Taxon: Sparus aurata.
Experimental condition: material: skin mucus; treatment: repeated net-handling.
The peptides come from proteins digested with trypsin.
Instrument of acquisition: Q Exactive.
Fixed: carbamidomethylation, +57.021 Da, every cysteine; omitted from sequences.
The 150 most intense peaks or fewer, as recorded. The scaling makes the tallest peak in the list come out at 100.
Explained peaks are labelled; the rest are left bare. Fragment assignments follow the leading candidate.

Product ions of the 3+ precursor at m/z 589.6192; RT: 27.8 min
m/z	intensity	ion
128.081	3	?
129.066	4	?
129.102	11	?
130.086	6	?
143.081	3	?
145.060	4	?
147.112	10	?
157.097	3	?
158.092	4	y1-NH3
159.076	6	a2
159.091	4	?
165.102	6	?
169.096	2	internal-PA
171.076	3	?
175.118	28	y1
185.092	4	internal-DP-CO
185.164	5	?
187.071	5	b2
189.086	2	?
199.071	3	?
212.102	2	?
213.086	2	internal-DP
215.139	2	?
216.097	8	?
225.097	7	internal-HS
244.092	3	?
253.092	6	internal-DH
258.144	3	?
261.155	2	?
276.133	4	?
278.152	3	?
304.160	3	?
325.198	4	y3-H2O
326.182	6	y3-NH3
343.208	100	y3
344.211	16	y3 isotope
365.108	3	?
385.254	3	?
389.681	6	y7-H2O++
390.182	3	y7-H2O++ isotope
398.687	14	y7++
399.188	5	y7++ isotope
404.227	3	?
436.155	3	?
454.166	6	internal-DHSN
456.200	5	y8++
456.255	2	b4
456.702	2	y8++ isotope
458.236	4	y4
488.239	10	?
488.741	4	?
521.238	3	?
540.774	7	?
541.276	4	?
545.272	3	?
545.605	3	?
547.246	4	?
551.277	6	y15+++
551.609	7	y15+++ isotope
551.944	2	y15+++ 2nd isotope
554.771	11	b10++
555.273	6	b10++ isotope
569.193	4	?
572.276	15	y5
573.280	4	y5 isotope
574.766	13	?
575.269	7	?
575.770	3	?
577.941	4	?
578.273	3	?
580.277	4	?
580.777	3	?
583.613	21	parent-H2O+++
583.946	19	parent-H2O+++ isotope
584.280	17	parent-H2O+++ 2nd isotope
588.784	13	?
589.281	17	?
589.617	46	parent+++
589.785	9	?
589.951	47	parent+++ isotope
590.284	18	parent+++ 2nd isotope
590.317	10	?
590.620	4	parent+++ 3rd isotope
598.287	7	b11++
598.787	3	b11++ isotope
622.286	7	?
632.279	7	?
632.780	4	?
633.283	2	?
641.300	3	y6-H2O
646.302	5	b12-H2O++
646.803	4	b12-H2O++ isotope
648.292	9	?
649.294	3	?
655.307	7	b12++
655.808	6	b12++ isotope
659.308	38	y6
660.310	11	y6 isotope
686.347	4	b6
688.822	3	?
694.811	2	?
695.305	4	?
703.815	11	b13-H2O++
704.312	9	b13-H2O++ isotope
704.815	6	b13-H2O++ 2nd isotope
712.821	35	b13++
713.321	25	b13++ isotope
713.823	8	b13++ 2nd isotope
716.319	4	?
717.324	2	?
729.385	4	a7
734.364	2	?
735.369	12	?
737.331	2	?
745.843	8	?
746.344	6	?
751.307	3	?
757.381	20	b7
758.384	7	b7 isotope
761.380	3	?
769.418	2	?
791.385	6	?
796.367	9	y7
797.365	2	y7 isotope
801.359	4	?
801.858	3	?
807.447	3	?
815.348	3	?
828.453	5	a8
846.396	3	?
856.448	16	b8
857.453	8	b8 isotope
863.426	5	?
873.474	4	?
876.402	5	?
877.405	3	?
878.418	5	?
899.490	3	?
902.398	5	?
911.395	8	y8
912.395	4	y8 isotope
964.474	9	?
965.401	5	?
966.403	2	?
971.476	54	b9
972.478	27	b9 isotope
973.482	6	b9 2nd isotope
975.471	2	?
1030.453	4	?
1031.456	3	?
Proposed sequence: DALRETAVDHSNDPAR [firm]
PTMs: none; Calculated monoisotopic mass: 1765.8343 Da; Intensity explained: 67%; Bond coverage: 12 of 15; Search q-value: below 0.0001; From protein: T-complex protein 1 subunit beta (CCT2, A0A671W8P1); Position in protein: 139-154; Protein's organism: Sparus aurata; Neutral mass: 1765.836 Da; Order not shown by the fragments: L3-R4, E5-T6, P14-A15